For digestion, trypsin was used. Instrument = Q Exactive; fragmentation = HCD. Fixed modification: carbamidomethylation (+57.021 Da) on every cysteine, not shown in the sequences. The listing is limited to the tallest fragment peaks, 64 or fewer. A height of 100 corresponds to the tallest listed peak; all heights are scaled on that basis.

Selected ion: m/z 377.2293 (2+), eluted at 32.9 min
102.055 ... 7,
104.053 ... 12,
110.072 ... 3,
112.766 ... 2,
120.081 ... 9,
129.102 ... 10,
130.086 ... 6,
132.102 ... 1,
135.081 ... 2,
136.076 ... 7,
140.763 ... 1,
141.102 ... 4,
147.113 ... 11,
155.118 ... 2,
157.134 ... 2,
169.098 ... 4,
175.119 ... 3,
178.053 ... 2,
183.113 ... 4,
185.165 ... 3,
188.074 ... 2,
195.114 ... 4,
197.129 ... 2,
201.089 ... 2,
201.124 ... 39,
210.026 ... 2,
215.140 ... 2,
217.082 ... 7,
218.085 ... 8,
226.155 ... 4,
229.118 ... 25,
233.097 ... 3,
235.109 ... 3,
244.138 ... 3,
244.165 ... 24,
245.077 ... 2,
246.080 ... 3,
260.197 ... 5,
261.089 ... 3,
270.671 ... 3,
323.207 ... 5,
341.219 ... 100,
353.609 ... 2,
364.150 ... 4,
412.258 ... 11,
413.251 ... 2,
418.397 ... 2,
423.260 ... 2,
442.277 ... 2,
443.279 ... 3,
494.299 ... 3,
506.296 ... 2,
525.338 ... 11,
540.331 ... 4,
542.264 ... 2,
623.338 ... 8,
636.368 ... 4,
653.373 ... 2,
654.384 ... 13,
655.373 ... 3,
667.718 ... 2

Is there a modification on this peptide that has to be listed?
None to report.

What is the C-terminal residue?
Lysine, K.

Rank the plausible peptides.
VELAPPK
Chance of being right: 99%

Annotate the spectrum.
  341.219 y3
  201.124 a2
  229.118 b2
  244.165 y2
  654.384 y6
  525.338 y5
  147.113 y1
  412.258 y4
  129.102 y1-H2O
  102.055 imm. E
  130.086 y1-NH3
  323.207 y3-H2O
  169.098 int AP
  636.368 y6-H2O
  195.114 int PP
  226.155 y2-H2O
  141.102 int AP-CO

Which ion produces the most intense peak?
Identity of m/z 341.219: y3 - the last 3 residues (PPK), charge 1+.

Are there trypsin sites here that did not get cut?
No missed cleavages.